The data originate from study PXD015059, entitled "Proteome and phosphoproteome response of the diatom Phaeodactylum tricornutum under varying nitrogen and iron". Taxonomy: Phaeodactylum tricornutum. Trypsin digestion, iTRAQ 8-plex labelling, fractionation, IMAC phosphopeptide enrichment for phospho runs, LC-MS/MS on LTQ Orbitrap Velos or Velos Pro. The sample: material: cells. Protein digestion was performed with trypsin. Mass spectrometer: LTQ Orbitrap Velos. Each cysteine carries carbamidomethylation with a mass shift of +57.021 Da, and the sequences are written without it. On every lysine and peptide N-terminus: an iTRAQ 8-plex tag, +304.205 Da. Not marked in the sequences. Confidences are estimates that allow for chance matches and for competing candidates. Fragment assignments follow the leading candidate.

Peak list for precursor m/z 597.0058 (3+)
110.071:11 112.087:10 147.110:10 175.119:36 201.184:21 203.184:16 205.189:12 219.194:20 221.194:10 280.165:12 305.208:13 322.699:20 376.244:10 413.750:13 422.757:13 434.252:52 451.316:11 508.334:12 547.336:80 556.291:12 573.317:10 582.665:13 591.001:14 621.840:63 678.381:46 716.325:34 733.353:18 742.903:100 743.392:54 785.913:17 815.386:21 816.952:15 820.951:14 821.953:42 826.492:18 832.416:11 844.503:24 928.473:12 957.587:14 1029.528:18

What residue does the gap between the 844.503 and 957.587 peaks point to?
The two peaks differ by 113.084; this matches leucine or isoleucine (L/I), residue mass 113.084.

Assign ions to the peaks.
y(1) 175.12, y(5) 573.32, y(6) 733.35, y(7) 832.42, y(11)++ 621.84, y(12)++ 678.38, b(1) 434.25, b(2) 547.34, b(5) 844.50, b(6) 957.59, y(5)-NH3 556.29, y(6)-NH3 716.33, y(7)-NH3 815.39, y(8)-NH3 928.47, y(9)-NH3 1029.53, b(5)-H2O 826.49, parent-H2O+++ 591.00, Imm-R-NH3 112.09

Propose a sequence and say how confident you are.
1. ELPVTLVCAGNRR	0.99